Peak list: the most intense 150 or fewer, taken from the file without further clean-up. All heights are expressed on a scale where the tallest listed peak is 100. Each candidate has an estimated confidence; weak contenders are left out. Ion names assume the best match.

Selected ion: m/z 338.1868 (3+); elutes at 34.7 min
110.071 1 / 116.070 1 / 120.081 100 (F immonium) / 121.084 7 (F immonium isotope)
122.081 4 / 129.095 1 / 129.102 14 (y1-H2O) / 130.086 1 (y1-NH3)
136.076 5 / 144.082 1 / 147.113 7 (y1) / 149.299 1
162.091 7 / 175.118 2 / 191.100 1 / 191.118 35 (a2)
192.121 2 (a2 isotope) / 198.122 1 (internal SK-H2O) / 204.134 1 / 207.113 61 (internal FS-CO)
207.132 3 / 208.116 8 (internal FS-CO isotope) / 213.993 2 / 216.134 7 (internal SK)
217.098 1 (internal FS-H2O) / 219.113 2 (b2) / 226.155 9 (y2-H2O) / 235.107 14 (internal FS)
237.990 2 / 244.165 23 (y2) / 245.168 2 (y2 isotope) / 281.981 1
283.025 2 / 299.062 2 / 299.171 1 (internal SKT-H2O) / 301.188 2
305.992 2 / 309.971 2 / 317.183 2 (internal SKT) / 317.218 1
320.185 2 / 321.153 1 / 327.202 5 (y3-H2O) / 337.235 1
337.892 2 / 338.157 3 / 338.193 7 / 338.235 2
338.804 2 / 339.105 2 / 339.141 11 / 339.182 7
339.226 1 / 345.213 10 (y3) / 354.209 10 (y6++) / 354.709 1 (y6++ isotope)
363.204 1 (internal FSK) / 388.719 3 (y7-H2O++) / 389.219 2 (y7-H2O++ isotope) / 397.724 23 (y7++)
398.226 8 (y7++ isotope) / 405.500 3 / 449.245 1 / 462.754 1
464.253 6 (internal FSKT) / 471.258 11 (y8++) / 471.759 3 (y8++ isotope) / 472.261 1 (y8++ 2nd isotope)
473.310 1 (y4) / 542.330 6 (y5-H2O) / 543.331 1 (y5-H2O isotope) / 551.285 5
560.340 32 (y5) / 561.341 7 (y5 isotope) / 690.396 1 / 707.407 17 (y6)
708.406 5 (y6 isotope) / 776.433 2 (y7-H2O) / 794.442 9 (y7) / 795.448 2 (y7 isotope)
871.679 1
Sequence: AFSFSKTPK, 99%
Modified residues: none
Calculated mass: 1011.5389 Da
Share of listed intensity explained: 83%
Species: Homo sapiens

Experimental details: The origin of the sample is Homo sapiens. Digestion: trypsin. How were the ions fragmented? By HCD.